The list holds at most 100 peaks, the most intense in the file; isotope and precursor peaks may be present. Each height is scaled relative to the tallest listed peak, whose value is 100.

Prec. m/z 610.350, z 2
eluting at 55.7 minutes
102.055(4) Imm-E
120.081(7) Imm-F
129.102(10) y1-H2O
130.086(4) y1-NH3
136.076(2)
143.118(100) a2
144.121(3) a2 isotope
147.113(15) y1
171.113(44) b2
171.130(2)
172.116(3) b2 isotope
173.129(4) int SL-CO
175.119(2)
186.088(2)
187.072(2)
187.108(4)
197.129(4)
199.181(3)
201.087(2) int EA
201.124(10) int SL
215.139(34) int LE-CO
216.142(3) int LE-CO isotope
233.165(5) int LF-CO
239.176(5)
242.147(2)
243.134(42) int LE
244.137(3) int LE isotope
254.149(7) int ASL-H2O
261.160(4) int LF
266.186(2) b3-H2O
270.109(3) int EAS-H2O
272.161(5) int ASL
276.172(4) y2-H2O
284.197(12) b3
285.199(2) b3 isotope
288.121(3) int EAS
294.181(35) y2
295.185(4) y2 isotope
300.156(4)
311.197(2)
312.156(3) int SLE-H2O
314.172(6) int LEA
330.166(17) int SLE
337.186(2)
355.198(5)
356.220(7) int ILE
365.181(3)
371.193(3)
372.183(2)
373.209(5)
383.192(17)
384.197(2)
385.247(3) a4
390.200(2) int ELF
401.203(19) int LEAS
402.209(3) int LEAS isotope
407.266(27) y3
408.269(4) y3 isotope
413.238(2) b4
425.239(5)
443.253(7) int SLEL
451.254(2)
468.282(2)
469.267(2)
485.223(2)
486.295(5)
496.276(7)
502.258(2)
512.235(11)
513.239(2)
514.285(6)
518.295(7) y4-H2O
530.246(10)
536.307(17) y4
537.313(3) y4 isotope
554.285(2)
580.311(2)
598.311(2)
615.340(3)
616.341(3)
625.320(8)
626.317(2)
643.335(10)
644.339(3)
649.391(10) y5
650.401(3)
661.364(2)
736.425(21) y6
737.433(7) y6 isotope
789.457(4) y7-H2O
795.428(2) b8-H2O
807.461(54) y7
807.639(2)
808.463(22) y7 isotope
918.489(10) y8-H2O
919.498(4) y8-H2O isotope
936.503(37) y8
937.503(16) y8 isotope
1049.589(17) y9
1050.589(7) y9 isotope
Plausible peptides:
  GILEASLELFK (secure)
PTMs: none; Cleavages seen: 9 of 10; Precursor neutral mass: 1218.685 Da; Order not shown by the fragments: G1-I2

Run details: Sample conditions: run type: standard. The technique used to fragment the peptides was HCD. No biological sample was used; the peptides were synthesised.